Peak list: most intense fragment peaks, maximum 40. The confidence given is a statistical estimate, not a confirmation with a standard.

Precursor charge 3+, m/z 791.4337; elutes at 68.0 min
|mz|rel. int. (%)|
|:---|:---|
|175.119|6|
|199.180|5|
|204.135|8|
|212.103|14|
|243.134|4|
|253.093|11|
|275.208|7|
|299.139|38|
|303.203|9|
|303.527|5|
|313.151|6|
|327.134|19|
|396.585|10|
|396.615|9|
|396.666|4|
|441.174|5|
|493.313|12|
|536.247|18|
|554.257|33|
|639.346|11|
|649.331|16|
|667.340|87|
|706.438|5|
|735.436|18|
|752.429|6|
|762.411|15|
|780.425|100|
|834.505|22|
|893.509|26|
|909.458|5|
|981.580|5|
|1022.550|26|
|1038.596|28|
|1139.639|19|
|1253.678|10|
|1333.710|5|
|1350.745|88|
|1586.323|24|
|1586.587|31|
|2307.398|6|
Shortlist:
  HDSTILLIEPNTGFVLEAFKK, probability 0.99
Mods: none | Chemical formula: C110H174N26O32 | Precursor mass error: +0.2 ppm | Share of listed intensity explained: 76% | Bond coverage: 15 of 20 | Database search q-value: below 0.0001 | Observed mass: 2371.279 Da | Order not fixed by the main ion series: H1-D2, S3-T4, L16-E17, A18-F19
Assigned peaks:
212.103 → internal PN
243.134 → internal IE
253.093 → b2
275.208 → y2
313.151 → internal PNT
441.174 → b4
493.313 → y4
536.247 → b5-H2O
554.257 → b5
639.346 → a6
649.331 → b6-H2O
667.340 → b6
735.436 → y6
752.429 → a7
762.411 → b7-H2O
780.425 → b7
834.505 → y7
893.509 → b8
981.580 → y8
1022.550 → b9
1038.596 → y9
1139.639 → y10
1253.678 → y11
1333.710 → y12-NH3
1350.745 → y12

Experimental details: Sample species: Schistosoma mansoni. Experimental condition: material: esophageal fragment; time: adult, 45 days after mouse infection. Digestion of the proteins employed trypsin.